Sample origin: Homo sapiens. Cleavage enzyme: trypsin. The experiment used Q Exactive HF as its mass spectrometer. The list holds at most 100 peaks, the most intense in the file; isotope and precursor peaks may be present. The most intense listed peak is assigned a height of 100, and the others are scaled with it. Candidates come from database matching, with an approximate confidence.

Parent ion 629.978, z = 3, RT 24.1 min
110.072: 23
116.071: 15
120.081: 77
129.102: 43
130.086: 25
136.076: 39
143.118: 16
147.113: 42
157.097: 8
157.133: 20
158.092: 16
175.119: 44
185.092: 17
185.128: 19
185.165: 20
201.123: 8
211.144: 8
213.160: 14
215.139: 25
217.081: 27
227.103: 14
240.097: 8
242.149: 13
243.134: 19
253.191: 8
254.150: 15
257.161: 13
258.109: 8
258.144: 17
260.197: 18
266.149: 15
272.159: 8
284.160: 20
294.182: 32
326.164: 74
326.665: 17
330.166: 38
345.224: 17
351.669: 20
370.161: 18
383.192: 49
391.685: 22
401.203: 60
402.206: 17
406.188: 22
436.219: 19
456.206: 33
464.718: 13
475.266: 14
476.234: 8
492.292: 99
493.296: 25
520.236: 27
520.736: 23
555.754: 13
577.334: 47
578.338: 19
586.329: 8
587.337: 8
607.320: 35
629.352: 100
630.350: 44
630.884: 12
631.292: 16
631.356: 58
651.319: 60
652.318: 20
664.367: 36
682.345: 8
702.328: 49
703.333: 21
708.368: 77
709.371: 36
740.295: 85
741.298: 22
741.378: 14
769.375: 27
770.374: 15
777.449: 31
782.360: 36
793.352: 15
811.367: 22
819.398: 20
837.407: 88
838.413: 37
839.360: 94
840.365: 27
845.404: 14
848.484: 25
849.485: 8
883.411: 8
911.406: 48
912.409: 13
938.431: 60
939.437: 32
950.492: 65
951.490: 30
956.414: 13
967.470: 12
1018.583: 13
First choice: (cam)-ASQHGSDVVIETDFGLR
Probability: 45%
Other possibilities: ASQH(cam)GSDVVIETDFGLR 20%; another sequence or form 35%
These differ only in where the modification sits.
Observed mass: 1886.912 Da
Ion assignments, assuming the first: [(110.072, "imm H"), (120.081, "imm F"), (158.092, "y1-NH3+"), (175.119, "y1+"), (345.224, "y3+"), (401.203, "int. SDVV"), (402.206, "int. SDVV iso1"), (475.266, "y4-NH3+"), (492.292, "y4+"), (493.296, "y4+ iso1"), (607.320, "y5+"), (708.368, "y6+"), (709.371, "y6+ iso1"), (740.295, "b7+"), (741.298, "b7+ iso1"), (811.367, "a8+"), (819.398, "y7-H2O+"), (837.407, "y7+"), (838.413, "y7+ iso1"), (839.360, "b8+"), (840.365, "b8+ iso1"), (938.431, "b9+"), (939.437, "b9+ iso1"), (950.492, "y8+"), (951.490, "y8+ iso1")]